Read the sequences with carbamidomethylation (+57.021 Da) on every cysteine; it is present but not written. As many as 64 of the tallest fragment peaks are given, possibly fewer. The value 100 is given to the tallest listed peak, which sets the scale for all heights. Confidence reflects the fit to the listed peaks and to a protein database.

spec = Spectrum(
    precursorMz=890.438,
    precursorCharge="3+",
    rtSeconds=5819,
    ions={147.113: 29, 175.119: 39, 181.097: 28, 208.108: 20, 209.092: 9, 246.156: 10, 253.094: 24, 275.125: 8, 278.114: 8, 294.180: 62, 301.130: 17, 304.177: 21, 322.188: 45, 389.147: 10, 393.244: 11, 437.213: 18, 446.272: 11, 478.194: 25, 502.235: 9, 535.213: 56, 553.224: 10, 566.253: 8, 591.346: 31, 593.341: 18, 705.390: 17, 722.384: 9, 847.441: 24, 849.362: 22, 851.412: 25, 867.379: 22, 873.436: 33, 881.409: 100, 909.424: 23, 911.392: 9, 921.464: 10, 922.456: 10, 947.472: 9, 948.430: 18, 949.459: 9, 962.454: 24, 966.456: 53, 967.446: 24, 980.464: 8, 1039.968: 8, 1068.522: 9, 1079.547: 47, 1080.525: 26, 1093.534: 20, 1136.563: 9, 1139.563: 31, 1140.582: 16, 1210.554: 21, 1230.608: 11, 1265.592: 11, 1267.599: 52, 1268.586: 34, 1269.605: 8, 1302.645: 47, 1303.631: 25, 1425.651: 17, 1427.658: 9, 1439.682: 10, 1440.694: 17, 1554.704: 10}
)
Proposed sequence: ALHDEEATIIHHYAFSENPTVFK
Probability: 0.99
Mods: none | Molecular formula: C122H177N31O37 | Theoretical neutral mass: 2668.2922 Da | Explained intensity: 37% | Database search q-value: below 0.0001 | Precursor neutral mass: 2668.292 Da | Order not shown by the fragments: A1-H3, E6-T8, S16-E17, P19-T20
Labelled peaks:
147.113 → y1
294.180 → y2
393.244 → y3
591.346 → y5
705.390 → y6
921.464 → y8
1068.522 → y9
1139.563 → y10
1302.645 → y11
1439.682 → y12
322.188 → b3
437.213 → b4
566.253 → b5
867.379 → b8
980.464 → b9
1093.534 → b10
1230.608 → b11
1039.968 → b18++
304.177 → b3-H2O
849.362 → b8-H2O
962.454 → b9-H2O
909.424 → b16-H2O++
478.194 → FSEN internal
1440.694 → y12 M+1

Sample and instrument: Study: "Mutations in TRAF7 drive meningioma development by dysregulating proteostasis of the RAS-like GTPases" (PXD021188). The sample was prepared from Homo sapiens. Recorded for this sample: material: primary meningeal cells; extract: tryptic digest, total proteome. Proteolytic enzyme: trypsin. MS used: Q Exactive HF.